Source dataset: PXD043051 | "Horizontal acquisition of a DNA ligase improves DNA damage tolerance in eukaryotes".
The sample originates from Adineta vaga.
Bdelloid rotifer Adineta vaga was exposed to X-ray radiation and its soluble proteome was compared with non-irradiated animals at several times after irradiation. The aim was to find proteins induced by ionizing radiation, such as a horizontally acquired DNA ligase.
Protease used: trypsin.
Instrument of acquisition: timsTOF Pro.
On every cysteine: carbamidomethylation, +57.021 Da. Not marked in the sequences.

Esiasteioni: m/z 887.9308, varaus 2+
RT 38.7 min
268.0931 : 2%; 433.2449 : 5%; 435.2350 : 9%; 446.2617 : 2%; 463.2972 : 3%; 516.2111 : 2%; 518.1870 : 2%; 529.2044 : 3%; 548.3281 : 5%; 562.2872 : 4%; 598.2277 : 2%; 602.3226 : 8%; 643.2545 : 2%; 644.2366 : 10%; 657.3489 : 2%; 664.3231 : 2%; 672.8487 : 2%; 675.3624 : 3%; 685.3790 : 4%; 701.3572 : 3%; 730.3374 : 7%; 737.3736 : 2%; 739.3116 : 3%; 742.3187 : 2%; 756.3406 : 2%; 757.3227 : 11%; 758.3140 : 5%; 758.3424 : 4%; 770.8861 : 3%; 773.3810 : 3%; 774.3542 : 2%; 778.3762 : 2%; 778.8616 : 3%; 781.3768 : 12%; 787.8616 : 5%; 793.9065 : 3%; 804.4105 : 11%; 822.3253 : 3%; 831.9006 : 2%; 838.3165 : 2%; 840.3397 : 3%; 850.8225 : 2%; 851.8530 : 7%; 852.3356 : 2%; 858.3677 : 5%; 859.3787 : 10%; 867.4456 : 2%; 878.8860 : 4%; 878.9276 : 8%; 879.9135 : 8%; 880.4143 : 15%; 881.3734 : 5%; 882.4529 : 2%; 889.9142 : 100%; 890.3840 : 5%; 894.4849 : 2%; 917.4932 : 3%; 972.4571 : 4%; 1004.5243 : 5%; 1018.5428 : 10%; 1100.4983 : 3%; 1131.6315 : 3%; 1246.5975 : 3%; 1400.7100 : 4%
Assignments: 433.2449 y4, 562.2872 y5, 675.3624 y6, 804.4105 y7, 917.4932 y8, 1018.5428 y9, 1131.6315 y10, 529.2044 b4, 644.2366 b5, 757.3227 b6, 858.3677 b7, 1100.4983 b9, 657.3489 y6-H2O, 739.3116 b6-H2O, 878.9276 prec-H2O++
Likeliest peptide: [-17.0265]-QKCEDITIELEASQK
Est. probability: 99%
Mods: cyclisation to pyroglutamate on the N-terminus; Error: +0.9 ppm; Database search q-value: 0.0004; Observed mass: 1773.847 Da; Residues the ladder does not order: Q1-E4, A12-K15